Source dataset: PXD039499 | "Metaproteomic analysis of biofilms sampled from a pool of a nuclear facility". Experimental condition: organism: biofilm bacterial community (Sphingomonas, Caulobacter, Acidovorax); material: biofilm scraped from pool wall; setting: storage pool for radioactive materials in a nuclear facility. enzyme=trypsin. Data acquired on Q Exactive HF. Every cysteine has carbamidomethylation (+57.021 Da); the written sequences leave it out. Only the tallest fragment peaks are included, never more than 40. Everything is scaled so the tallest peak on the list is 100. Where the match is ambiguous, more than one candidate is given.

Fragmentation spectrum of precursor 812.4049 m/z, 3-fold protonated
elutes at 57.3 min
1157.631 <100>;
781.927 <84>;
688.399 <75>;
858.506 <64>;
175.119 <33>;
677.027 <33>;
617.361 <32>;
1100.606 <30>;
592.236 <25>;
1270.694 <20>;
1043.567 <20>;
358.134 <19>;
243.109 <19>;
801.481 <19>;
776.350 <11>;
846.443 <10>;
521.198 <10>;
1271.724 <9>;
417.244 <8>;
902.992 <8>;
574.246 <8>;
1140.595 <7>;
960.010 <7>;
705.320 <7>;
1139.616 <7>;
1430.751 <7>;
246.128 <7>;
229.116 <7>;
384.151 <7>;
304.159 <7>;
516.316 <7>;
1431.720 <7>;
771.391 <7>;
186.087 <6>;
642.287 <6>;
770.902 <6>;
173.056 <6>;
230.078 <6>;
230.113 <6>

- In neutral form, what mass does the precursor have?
  Take the m/z, subtract 1.00728, multiply what remains by 3, and you get 2434.193 Da.

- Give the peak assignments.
  y1 +R = 175.119 | y2 +E = 304.159 | y3 +L = 417.244 | y4 +V = 516.316 | y5 +T = 617.361 | y6 +A = 688.399 | y7 +I = 801.481 | y8 +G = 858.506 | y11 +GGQ = 1100.606 | y12 +G = 1157.631 | y13 +I = 1270.694 | y14 +C = 1430.751 | b2 +DG = 173.056 | b3 +G = 230.078 | b4 +Q = 358.134 | b5 +Y = 521.198 | b6 +A = 592.236 | b7 +L = 705.320 | b8 +A = 776.350 | y12-H2O = 1139.616 | y12-NH3 = 1140.595 | y15-H2O^2 = 770.902 | y15-NH3^2 = 771.391 | internal GQ = 186.087 | internal TQ = 230.113 | internal GGQ = 243.109

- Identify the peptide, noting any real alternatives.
  DGGQYALATQCIGGGQGIATVLER
Reliability: 0.99

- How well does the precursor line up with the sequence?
  Calculated m/z 812.4043 implies an error of +0.7 ppm.

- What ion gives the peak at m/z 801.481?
  m/z 801.481 is assigned as y7, that is, the last 7 residues (IATVLER), charge 1+.